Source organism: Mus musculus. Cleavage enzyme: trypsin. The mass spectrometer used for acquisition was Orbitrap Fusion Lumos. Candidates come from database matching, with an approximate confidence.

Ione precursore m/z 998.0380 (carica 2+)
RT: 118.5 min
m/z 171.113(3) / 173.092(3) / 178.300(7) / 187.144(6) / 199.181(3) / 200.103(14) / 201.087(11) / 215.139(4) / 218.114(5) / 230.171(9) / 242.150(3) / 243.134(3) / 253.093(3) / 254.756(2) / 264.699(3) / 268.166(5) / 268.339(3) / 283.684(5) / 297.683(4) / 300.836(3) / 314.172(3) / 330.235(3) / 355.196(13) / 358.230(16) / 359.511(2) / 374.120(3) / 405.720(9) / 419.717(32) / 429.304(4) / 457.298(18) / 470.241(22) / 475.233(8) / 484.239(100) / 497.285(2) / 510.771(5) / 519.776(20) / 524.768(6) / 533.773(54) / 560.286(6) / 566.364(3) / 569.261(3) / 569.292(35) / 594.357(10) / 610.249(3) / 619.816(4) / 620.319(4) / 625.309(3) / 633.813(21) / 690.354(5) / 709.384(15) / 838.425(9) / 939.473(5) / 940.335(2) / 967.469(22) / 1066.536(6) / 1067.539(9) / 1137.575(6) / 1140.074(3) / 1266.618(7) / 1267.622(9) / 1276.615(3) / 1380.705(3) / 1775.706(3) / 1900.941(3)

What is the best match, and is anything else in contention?
[+229.1629]-QVHDEEVAELLATLQA, 99%

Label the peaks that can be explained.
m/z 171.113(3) n/a / 173.092(3) n/a / 178.300(7) n/a / 187.144(6) n/a / 199.181(3) n/a / 200.103(14) y2-H2O / 201.087(11) y2-NH3 / 215.139(4) n/a / 218.114(5) y2 / 230.171(9) whole tag / 242.150(3) n/a / 243.134(3) n/a / 253.093(3) n/a / 254.756(2) n/a / 264.699(3) n/a / 268.166(5) n/a / 268.339(3) n/a / 283.684(5) n/a / 297.683(4) n/a / 300.836(3) n/a / 314.172(3) y3-NH3 / 330.235(3) a1 / 355.196(13) n/a / 358.230(16) b1 / 359.511(2) n/a / 374.120(3) int. DEE / 405.720(9) n/a / 419.717(32) n/a / 429.304(4) a2 / 457.298(18) b2 / 470.241(22) n/a / 475.233(8) n/a / 484.239(100) n/a / 497.285(2) n/a / 510.771(5) n/a / 519.776(20) n/a / 524.768(6) n/a / 533.773(54) n/a / 560.286(6) b8-H2O²⁺ / 566.364(3) a3 / 569.261(3) n/a / 569.292(35) b8²⁺ / 594.357(10) b3 / 610.249(3) n/a / 619.816(4) n/a / 620.319(4) n/a / 625.309(3) n/a / 633.813(21) b9²⁺ / 690.354(5) b10²⁺ / 709.384(15) b4 / 838.425(9) b5 / 939.473(5) a6 / 940.335(2) n/a / 967.469(22) b6 / 1066.536(6) b7 / 1067.539(9) n/a / 1137.575(6) b8 / 1140.074(3) n/a / 1266.618(7) b9 / 1267.622(9) b9+i / 1276.615(3) n/a / 1380.705(3) n/a / 1775.706(3) n/a / 1900.941(3) n/a